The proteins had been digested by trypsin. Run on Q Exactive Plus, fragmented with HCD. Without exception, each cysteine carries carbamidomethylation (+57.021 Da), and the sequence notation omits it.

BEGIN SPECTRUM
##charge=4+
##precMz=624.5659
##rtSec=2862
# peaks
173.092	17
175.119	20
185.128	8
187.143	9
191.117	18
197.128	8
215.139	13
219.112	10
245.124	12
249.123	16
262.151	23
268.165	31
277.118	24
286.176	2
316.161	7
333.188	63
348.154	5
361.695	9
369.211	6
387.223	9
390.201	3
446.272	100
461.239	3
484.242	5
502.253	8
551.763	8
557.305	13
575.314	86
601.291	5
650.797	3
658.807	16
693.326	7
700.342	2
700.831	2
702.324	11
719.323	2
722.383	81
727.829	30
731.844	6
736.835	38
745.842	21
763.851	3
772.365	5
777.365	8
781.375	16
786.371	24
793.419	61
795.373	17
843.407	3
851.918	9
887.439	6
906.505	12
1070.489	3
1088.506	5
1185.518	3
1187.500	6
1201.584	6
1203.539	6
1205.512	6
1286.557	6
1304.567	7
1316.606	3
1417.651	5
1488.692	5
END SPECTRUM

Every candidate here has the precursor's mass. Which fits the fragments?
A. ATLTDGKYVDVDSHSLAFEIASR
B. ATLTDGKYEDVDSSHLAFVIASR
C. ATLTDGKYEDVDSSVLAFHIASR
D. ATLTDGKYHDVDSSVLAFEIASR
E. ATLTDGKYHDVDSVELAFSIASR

Candidate D: ATLTDGKYHDVDSSVLAFEIASR. Ion types: b and y; matched: 16 for A, 8 for B, 8 for C, 23 for D and 14 for E.

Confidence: very strong
Fragment annotation:
b2+ 173.092
y1+ 175.119
int. LA 185.128
int. TL-CO 187.143
int. AF-CO 191.117
int. TL-H2O 197.128
int. TL 215.139
int. AF 219.112
y2-NH3+ 245.124
int. FE-CO 249.123
y2+ 262.151
b3-H2O+ 268.165
int. FE 277.118
b3+ 286.176
y3-NH3+ 316.161
y3+ 333.188
int. AFE 348.154
y6++ 361.695
b4-H2O+ 369.211
b4+ 387.223
int. FEI 390.201
y4+ 446.272
int. LAFE 461.239
b5-H2O+ 484.242
b5+ 502.253
b10++ 551.763
y5-H2O+ 557.305
y5+ 575.314
b11++ 601.291
b12++ 658.807
b13-H2O++ 693.326
b13++ 702.324
y6+ 722.383
b14-H2O++ 736.835
b14++ 745.842
b15-H2O++ 786.371
y7+ 793.419
b15++ 795.373
b16-NH3++ 843.407
b16++ 851.918
b17++ 887.439
y8+ 906.505
b11+ 1201.584
b12+ 1316.606